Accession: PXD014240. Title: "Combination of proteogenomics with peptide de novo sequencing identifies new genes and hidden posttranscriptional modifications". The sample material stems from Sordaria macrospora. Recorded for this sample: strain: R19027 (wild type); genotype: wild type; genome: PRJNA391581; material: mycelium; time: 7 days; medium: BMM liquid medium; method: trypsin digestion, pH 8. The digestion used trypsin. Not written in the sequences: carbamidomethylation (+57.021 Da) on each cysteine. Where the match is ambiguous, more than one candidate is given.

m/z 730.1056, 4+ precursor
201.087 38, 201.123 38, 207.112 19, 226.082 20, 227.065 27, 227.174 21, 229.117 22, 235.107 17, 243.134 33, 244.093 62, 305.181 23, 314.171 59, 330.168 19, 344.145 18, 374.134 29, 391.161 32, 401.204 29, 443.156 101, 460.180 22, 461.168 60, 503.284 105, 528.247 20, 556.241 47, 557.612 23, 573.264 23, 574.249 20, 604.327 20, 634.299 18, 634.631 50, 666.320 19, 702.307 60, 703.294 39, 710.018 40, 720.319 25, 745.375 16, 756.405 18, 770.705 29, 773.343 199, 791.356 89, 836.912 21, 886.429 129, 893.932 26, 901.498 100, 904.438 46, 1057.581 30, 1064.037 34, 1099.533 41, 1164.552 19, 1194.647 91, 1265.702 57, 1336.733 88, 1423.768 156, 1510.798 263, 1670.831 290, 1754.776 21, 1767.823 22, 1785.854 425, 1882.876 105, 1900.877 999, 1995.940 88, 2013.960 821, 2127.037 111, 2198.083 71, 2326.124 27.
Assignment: QDFSLEALLDDCSSAAHRPSLTPTSAK [0.99]
Chemical formula: C123H197N35O45S | Calculated monoisotopic mass: 2916.3924 Da | Error: +0.3 ppm | Matched intensity: 91% | Bond coverage: 17 of 26 | Organism: Sordaria macrospora | Neutral mass: 2916.393 Da | Order not fixed by the main ion series: Q1-D2, S4-E6, H17-R18, P19-L21, P23-T24, S25-K27
Explained peaks:
201.087 38 [internal-EA], 201.123 38 [y2-NH3], 207.112 19 [internal-FS-CO], 226.082 20 [b2-H2O], 227.065 27 [b2-NH3], 227.174 21 [internal-LL], 229.117 22 [internal-LD], 235.107 17 [internal-FS], 243.134 33 [internal-LE], 244.093 62 [b2], 305.181 23 [y3], 314.171 59 [internal-LEA], 330.168 19 [internal-SLE], 344.145 18 [internal-LDD], 374.134 29 [b3-NH3], 391.161 32 [b3], 401.204 29 [internal-SLEA], 443.156 101 [n/a], 460.180 22 [b4-H2O], 461.168 60 [b4-NH3], 503.284 105 [y5], 528.247 20 [n/a], 556.241 47 [n/a], 557.612 23 [y16(3+)], 573.264 23 [b5-H2O], 574.249 20 [b5-NH3], 604.327 20 [y6], 634.299 18 [y18(3+)], 634.631 50 [n/a], 666.320 19 [n/a], 702.307 60 [b6-H2O], 703.294 39 [b6-NH3], 710.018 40 [n/a], 720.319 25 [b6], 745.375 16 [n/a], 756.405 18 [n/a], 770.705 29 [n/a], 773.343 199 [b7-H2O], 791.356 89 [b7], 836.912 21 [n/a], 886.429 129 [b8-H2O], 893.932 26 [n/a], 901.498 100 [y9], 904.438 46 [b8], 1057.581 30 [n/a], 1064.037 34 [y20(2+)], 1099.533 41 [y21(2+)], 1164.552 19 [n/a], 1194.647 91 [y11], 1265.702 57 [y12], 1336.733 88 [y13], 1423.768 156 [y14], 1510.798 263 [y15], 1670.831 290 [y16], 1754.776 21 [n/a], 1767.823 22 [y17-H2O], 1785.854 425 [y17], 1882.876 105 [y18-H2O], 1900.877 999 [y18], 1995.940 88 [y19-H2O], 2013.960 821 [y19], 2127.037 111 [y20], 2198.083 71 [y21], 2326.124 27 [n/a].